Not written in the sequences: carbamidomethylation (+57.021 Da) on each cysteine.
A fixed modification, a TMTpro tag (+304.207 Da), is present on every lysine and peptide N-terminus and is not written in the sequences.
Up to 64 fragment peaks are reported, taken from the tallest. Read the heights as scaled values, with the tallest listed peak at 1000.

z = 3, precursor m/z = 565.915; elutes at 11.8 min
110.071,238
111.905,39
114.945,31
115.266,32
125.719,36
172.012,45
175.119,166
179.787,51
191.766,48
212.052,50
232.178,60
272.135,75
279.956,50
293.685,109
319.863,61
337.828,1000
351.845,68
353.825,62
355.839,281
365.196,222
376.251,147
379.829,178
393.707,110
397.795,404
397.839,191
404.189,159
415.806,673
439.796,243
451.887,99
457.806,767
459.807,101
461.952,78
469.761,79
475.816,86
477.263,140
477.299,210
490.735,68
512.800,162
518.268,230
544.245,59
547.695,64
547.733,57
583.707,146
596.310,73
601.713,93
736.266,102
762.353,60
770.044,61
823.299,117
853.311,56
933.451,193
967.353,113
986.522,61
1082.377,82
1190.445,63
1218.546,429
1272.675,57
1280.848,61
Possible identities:
  ATHDGSSCGDDRN 99%
Mods: only the fixed ones
Explained intensity: 19%
Observed mass: 1694.723 Da
Specificity: one end was not made by the enzyme
Peak identities:
imm H	110.071
b4 2+	365.196
b2	477.299
y3	404.189
b1	376.251
y7	823.299
y9	967.353
b5 2+	393.707
y6	736.266
y11-NH3 2+	601.713
y10	1082.377
y2-NH3	272.135

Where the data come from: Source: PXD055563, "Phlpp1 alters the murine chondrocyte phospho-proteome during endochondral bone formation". Taxon: Mus musculus. Digestion of the proteins employed trypsin. Acquisition instrument: Orbitrap Fusion Lumos.